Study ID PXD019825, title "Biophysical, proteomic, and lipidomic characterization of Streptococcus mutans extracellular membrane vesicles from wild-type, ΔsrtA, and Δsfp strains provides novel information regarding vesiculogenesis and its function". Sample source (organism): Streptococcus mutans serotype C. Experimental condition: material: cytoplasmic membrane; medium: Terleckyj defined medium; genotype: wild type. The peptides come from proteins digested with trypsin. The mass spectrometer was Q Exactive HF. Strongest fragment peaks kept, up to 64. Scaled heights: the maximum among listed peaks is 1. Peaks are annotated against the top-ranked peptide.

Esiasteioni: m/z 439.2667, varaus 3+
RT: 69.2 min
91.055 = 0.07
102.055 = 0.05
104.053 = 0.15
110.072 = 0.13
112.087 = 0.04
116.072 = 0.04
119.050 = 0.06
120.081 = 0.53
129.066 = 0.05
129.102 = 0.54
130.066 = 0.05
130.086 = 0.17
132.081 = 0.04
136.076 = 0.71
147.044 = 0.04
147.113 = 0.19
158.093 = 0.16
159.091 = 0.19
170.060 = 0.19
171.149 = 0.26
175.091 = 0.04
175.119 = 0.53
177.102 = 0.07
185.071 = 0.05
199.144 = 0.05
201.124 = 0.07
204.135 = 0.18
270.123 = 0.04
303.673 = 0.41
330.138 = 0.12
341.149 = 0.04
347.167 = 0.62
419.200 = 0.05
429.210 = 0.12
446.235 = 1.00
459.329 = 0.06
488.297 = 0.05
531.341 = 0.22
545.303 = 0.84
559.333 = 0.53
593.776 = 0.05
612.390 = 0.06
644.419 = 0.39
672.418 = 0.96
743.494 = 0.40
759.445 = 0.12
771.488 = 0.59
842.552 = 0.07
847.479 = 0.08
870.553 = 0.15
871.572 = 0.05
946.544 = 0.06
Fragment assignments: y1 +R = 175.12, y3 +GD = 347.17, y4 +V = 446.24, y5 +V = 545.30, b4 = 488.30, b5 +A = 559.33, b6 +L = 672.42, b7 +V = 771.49, b8 +V = 870.55, y1-17 = 158.09, y3-17 = 330.14, y4-17 = 429.21, a5 = 531.34, a6 = 644.42, a7 = 743.49, int. VV-28 = 171.15, int. VV = 199.14, immonium R-17 = 112.09, immonium F = 120.08
Sequence: LRFAALVVVGDR
Est. probability: 0.99
Also possible: n/a
Mods: none
Elemental formula: C60H102N18O15
Precursor error: +0.8 ppm
From protein: Small ribosomal subunit protein uS5 (rpsE, P59125)
Taxon: Streptococcus mutans
Order not fixed by the main ion series: L1-A4, G10-D11